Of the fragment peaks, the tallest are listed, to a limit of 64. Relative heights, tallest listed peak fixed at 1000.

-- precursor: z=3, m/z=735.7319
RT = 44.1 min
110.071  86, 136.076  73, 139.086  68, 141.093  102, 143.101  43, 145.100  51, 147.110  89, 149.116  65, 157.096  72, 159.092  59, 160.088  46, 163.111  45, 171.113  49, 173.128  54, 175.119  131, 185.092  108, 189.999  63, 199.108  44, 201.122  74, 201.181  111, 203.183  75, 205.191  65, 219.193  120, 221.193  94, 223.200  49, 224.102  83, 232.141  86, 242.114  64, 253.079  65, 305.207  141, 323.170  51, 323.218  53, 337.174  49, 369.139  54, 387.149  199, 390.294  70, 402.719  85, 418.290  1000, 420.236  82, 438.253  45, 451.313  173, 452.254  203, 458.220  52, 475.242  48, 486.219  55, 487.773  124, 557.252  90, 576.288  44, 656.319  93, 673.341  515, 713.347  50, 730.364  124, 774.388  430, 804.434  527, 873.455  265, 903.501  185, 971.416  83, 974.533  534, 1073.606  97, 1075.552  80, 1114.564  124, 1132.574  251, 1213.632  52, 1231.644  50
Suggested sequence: [+304.2054]-LPSSDVAVGTTVTPTGWGR
Probability: 99%
Molecular formula: C90[13C]7H157N26[15N]O31; Calculated monoisotopic mass: 2204.1744 Da; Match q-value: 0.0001; Order taken from the database: P2-D5, G16-W17
Assigned peaks:
* 175.12 = y1 +R
* 232.14 = y2 +G
* 475.24 = y4 +GW
* 576.29 = y5 +T
* 673.34 = y6 +P
* 337.17 = y6(2+)
* 774.39 = y7 +T
* 873.46 = y8 +V
* 1075.55 = y10 +TT
* 1132.57 = y11 +G
* 1231.64 = y12 +V
* 418.29 = b1 +[+304.2054]-L
* 804.43 = b5
* 903.50 = b6 +V
* 974.53 = b7 +A
* 1073.61 = b8 +V
* 458.22 = y4-NH3
* 656.32 = y6-NH3
* 1114.56 = y11-H2O
* 1213.63 = y12-H2O
* 157.10 = internal-VG
* 171.11 = internal-VA
* 173.13 = internal-TV-CO
* 185.09 = internal-PS
* 199.11 = internal-TP
* 201.12 = internal-TV
* 387.15 = internal-PSSD
* 486.22 = internal-PSSDV
* 557.25 = internal-PSSDVA
* 159.09 = W immonium

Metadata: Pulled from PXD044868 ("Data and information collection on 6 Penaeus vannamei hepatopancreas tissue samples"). Organism: Penaeus vannamei. Sample conditions: material: hepatopancreas; treatment: white spot syndrome virus infection; time: 12 h post infection. Proteins were digested with trypsin. These spectra were measured on Q Exactive HF.